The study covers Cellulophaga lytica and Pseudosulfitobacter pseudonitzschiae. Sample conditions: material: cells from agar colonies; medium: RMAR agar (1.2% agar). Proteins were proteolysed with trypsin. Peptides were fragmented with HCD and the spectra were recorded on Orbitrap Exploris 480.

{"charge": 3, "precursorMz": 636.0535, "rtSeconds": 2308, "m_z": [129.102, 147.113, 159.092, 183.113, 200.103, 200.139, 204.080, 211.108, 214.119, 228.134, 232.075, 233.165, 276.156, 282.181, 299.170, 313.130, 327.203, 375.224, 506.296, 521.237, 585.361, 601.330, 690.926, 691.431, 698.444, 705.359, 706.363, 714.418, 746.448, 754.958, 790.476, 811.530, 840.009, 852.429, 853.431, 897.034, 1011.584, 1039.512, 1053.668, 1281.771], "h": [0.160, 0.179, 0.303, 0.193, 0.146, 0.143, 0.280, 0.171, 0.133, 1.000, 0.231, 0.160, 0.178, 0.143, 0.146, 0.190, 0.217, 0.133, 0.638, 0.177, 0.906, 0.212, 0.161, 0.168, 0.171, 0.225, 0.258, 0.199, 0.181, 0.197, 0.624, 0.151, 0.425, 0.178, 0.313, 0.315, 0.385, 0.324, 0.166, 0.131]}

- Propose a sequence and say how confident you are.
  INVAQVEVNKLIPLVEK, probability 99%

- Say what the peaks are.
  y1-H2O 129.10
y1 147.11
int(AQ) 200.10
a2 200.14
b2-NH3 211.11
int(NV) 214.12
b2 228.13
y2 276.16
int(VAQ) 299.17
b3 327.20
y3 375.22
y5 585.36
y12²⁺ 690.93
y12²⁺ 13C 691.43
y6 698.44
y13-NH3²⁺ 746.45
y13²⁺ 754.96
y14²⁺ 790.48
y7 811.53
y15²⁺ 840.01
y16²⁺ 897.03
y9 1053.67
y11 1281.77

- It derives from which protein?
  Efflux transporter, RND family, MFP subunit (Celly_2349, F0RGW4, Cellulophaga lytica), residues 110 to 126.

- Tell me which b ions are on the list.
  b2 and b3.

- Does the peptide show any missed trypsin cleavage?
  Missed cleavages: 1; C-terminal to K10.